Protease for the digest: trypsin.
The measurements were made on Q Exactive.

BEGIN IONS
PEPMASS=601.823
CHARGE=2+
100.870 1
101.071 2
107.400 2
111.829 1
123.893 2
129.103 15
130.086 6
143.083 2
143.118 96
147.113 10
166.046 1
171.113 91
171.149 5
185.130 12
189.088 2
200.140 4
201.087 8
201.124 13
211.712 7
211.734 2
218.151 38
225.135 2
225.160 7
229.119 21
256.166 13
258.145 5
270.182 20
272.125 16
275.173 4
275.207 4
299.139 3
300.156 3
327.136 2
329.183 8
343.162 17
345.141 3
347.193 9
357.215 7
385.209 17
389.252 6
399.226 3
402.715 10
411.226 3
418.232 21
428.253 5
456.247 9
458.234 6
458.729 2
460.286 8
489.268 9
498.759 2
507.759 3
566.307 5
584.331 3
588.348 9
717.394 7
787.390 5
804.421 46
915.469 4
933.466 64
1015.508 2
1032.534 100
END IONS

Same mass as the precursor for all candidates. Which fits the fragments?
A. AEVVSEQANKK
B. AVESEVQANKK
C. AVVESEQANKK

Option C, AVVESEQANKK.

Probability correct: 0.99
Assigned peaks: 101.071 (imm Q), 129.103 (y1-18), 130.086 (y1-17), 143.118 (a2), 147.113 (y1), 171.113 (b2), 201.124 (internal VE-28), 229.119 (internal VE), 270.182 (b3), 275.207 (y2), 345.141 (internal SEQ), 389.252 (y3), 399.226 (b4), 402.715 (y7^2), 458.234 (y8-18^2), 460.286 (y4), 566.307 (y10^2), 588.348 (y5), 717.394 (y6), 787.390 (y7-17), 804.421 (y7), 933.466 (y8), 1015.508 (y9-17), 1032.534 (y9)